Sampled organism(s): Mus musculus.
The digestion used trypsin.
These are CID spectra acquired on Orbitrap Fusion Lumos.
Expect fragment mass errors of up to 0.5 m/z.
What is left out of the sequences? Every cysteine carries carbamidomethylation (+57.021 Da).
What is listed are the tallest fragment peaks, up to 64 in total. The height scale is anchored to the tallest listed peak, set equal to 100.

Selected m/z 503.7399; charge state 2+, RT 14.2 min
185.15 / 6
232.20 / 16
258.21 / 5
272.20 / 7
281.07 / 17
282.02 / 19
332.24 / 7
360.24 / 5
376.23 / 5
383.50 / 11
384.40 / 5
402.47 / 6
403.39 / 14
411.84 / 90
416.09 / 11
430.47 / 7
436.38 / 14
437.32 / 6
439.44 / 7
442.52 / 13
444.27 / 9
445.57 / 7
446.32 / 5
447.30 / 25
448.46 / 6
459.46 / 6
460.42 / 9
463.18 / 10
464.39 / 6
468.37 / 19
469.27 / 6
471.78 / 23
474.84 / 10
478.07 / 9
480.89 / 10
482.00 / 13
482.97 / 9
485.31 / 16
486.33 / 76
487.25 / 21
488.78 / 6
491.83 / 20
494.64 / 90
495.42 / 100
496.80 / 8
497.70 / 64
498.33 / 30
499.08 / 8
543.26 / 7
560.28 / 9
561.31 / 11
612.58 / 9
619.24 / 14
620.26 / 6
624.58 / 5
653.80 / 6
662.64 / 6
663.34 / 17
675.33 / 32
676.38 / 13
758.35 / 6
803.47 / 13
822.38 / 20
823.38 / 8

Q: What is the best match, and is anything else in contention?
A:
  ALM(ox)NNSQGR [0.99]

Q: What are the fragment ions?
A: {"b2+": 185.15, "y2+": 232.20, "b3+": 332.24, "y3+": 360.24, "y7++": 411.84, "b4+": 446.32, "y4+": 447.30, "y4+ iso1": 448.46, "y8++": 468.37, "prec-H2O++": 494.64, "b5+": 560.28, "y5+": 561.31, "y6+": 675.33, "y6+ iso1": 676.38, "b7-NH3+": 758.35, "y7+": 822.38, "y7+ iso1": 823.38}

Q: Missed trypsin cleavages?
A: No missed cleavages.

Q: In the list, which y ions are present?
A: y2, y3, y4, y5, y6, y7 and y8.